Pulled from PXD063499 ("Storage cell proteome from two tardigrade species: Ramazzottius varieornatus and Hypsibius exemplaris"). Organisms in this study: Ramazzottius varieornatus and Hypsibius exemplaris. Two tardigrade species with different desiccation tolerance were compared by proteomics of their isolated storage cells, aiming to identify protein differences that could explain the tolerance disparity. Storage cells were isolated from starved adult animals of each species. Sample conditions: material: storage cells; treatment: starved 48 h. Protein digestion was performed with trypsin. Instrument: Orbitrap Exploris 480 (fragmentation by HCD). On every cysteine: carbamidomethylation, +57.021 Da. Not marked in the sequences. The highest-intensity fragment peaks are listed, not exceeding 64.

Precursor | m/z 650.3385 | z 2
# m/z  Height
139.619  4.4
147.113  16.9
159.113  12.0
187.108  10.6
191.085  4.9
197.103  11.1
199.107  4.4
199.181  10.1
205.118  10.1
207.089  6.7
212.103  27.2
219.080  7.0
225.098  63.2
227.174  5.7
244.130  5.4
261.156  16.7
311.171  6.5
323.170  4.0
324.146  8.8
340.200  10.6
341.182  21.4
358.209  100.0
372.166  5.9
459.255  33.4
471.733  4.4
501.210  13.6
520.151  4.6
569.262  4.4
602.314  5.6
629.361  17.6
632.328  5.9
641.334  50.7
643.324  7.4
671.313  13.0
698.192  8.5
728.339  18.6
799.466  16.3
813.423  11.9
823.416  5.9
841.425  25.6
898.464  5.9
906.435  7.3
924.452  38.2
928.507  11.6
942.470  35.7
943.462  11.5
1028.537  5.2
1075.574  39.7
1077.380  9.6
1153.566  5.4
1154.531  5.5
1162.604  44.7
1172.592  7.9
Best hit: HSFEGLGITPNK - very high
Modified residues: none; Formula: C58H90N16O18; Calculated mass: 1298.6619 Da; Error: +0.4 ppm; Matched intensity: 80%; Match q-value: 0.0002; Observed mass: 1298.662 Da
Assigned peaks: 358.21: y3 | 225.10: b2 | 641.33: prec-18^2+ | 1162.60: y11 | 1075.57: y10 | 924.45: b9-18 | 942.47: b9 | 459.26: y4 | 212.10: int(PN) | 841.43: b8 | 341.18: y3-17 | 728.34: b7 | 629.36: y6 | 147.11: y1 | 261.16: y2 | 799.47: y8 | 501.21: b4 | 671.31: b6 | 813.42: a8 | 928.51: y9 | 197.10: a2 | 340.20: y3-18 | 207.09: b2-18 | 823.42: b8-18 | 372.17: b3 | 1153.57: b11 | 244.13: y2-17 | 471.73: b9^2+ | 199.11: int(TP)